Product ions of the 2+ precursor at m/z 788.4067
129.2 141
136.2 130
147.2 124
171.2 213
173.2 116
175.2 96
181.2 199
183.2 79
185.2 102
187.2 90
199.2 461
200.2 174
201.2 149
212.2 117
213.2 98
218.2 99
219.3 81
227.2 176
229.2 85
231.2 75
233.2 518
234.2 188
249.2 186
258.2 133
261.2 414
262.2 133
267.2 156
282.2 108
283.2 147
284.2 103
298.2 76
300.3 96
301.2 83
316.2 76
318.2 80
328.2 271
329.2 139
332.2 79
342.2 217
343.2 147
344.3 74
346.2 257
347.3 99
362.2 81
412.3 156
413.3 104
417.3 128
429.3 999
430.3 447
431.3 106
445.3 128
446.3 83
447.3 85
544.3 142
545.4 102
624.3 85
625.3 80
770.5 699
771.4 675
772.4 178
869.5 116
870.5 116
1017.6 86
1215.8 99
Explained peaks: 129.2 = y1-H2O | 147.2 = y1 | 218.2 = y2 | 233.2 = a2 | 261.2 = b2 | 332.2 = y3 | 362.2 = b3 | 412.3 = y4-NH3 | 429.3 = y4 | 544.3 = y5 | 770.5 = y7 | 869.5 = y8
Candidate: LFTPTFVPEDPNAK, probability 99%
PTMs: none; Cleavages seen: 9 of 13; Taxon: Apis mellifera; Neutral mass: 1574.799 Da; Order taken from the database: L1-F2, P4-F6, P8-E9

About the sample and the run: Sample species: Apis mellifera. Hemolymph hemocytes pelleted, washed with EDTA-DPBS or EDTA-ABC, cell-surface shaving with trypsin 1 h at 37°C, supernatant further digested 16 h, Omix tip cleanup; nano LC (uPAC column) on Orbitrap Exploris 240, 60 min DDA shotgun. Conditions of this sample: material: hemocytes; extract: cell-surface tryptic shaving peptides. Digestion protease: trypsin. Acquired on Orbitrap Exploris 240 with HCD. MS2 resolution: low (0.5 m/z tolerance).